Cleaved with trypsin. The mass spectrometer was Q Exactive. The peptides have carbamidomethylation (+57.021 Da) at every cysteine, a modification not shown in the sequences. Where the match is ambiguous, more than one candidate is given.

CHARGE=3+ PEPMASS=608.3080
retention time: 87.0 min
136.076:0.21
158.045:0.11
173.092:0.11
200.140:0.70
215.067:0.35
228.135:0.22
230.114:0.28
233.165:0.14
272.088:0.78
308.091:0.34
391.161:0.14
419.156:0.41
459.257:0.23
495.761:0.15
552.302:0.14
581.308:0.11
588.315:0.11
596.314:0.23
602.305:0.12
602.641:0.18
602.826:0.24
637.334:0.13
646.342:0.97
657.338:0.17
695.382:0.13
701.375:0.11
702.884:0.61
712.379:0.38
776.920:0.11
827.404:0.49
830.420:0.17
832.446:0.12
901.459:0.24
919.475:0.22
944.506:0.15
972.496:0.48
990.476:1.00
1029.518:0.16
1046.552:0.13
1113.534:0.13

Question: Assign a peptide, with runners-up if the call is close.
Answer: (+27.99)-EGGFLSTLASHVHGPTGK
Estimated probability: 90%

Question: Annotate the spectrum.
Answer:
158.045	b1
215.067	b2
272.088	b3
391.161	a4
419.156	b4
459.257	y5
495.761	y10++
552.302	y11++
596.314	y6
602.305	precursor-H2O+++
602.641	precursor-H2O+++ M+1
602.826	y12++
637.334	y13-H2O++
646.342	y13++
695.382	y7
702.884	y14++
832.446	y8
901.459	y9-H2O
919.475	y9
972.496	y10-H2O